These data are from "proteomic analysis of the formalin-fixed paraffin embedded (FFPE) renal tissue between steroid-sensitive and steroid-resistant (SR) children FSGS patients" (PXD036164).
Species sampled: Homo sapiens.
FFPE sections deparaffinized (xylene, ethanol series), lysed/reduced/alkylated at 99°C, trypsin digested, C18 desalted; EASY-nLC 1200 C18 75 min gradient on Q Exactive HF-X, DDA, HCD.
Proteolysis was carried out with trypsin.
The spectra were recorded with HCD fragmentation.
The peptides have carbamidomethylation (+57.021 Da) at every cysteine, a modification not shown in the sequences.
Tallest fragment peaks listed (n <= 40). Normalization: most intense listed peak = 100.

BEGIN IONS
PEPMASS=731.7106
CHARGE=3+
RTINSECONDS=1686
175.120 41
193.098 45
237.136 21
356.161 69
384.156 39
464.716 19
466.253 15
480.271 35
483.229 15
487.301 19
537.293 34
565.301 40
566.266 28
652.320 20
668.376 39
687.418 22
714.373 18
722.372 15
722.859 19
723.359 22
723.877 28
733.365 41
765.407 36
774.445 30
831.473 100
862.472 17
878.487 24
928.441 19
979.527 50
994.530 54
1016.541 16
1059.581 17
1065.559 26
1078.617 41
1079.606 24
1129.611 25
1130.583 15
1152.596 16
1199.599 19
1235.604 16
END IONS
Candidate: KHEALM[+15.9949]SDLSAYGSSIQALR (confidence 0.90)
Modifications: oxidation on M6
Chemical formula: C93H153N27O32S
Calculated monoisotopic mass: 2192.0896 Da
Share of listed intensity explained: 25%
Bond coverage: 8 of 19
Protein: Spectrin alpha chain, non-erythrocytic 1 (SPTAN1, Q13813)
Organism: Homo sapiens
Neutral mass: 2192.110 Da
Order not shown by the fragments: K1-D8, S10-A11, S15-I16, Q17-L19
Marked peaks: 175.120 y1 | 464.716 b8++ | 487.301 y4 | 687.418 y6 | 774.445 y7 | 831.473 y8 | 994.530 y9 | 1152.596 y11